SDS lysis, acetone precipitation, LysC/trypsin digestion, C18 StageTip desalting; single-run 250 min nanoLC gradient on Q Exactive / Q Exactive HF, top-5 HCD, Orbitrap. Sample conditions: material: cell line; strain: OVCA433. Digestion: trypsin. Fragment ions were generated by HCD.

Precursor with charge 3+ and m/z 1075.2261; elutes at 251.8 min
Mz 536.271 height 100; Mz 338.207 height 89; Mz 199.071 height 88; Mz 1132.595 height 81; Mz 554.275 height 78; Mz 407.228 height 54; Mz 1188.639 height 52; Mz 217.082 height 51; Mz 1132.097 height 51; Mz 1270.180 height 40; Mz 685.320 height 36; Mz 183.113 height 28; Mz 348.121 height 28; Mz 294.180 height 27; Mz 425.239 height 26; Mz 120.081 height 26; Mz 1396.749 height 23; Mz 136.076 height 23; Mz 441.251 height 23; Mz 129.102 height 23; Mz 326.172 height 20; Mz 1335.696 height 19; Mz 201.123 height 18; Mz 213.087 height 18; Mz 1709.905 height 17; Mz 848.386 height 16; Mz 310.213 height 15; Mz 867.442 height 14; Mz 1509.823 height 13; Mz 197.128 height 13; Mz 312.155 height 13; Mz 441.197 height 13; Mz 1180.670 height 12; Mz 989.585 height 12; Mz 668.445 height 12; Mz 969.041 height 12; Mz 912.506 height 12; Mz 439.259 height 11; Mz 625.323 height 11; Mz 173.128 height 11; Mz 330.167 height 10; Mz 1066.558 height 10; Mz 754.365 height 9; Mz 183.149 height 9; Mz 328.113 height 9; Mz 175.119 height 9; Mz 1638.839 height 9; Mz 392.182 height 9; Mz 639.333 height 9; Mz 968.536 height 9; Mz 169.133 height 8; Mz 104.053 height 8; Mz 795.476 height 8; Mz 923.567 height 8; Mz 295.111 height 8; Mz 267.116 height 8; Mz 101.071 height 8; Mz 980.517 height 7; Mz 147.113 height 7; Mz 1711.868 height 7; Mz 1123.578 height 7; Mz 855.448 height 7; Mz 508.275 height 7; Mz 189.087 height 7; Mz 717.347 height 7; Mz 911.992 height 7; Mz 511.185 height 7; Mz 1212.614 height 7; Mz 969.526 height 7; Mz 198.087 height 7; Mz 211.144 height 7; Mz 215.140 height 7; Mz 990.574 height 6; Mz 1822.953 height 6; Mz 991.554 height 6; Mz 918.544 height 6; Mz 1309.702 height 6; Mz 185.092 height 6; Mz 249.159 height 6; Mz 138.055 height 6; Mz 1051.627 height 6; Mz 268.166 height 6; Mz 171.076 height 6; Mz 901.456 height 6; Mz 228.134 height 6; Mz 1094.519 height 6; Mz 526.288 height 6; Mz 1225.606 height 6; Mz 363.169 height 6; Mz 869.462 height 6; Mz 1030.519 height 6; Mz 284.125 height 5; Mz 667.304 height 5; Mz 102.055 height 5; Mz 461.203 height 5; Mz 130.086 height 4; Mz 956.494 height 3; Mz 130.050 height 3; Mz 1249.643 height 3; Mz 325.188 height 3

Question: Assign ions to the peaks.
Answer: 101.071 (imm(Q)), 102.055 (imm(E)), 104.053 (imm(M)), 120.081 (imm(F)), 129.102 (y1-H2O), 130.086 (y1-NH3), 136.076 (imm(Y)), 147.113 (y1), 173.128 (int(LS-CO)), 183.113 (int(LS-H2O)), 185.092 (int(DP-CO)), 189.087 (int(SE-CO)), 197.128 (a2), 199.071 (int(SE-H2O)), 201.123 (int(LS)), 213.087 (int(DP)), 217.082 (int(SE)), 267.116 (int(MY-CO)), 294.180 (y2), 295.111 (int(MY)), 310.213 (a3), 312.155 (int(LSE-H2O)), 326.172 (int(IDP)), 328.113 (int(DPD)), 330.167 (int(LSE)), 338.207 (b3), 348.121 (int(SEM)), 392.182 (int(YID)), 407.228 (b4-H2O), 425.239 (b4), 441.197 (int(IDPD)), 441.251 (y3), 461.203 (int(LSEM)), 511.185 (int(SEMY)), 526.288 (a5), 536.271 (b5-H2O), 554.275 (b5), 639.333 (int(PDLLAE)), 667.304 (b6-H2O), 685.320 (b6), 795.476 (y6), 848.386 (b7), 855.448 (y14++), 911.992 (y15++), 923.567 (y7), 968.536 (y16++), 969.041 (y16++ isotope), 1051.627 (y8), 1123.578 (y19-NH3++), 1132.097 (y19++), 1132.595 (y19++ isotope), 1180.670 (y9), 1188.639 (y20++), 1270.180 (y21++), 1309.702 (y10), 1335.696 (y22++), 1396.749 (y11), 1509.823 (y12), 1709.905 (y14)

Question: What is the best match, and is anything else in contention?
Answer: [-17.0265]-QILSEMYIDPDLLAELSEEQKQILFFK
P(correct): 99%
Competing matches: -

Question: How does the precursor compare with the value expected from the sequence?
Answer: Calculated m/z: 1075.2209; error: +4.8 ppm.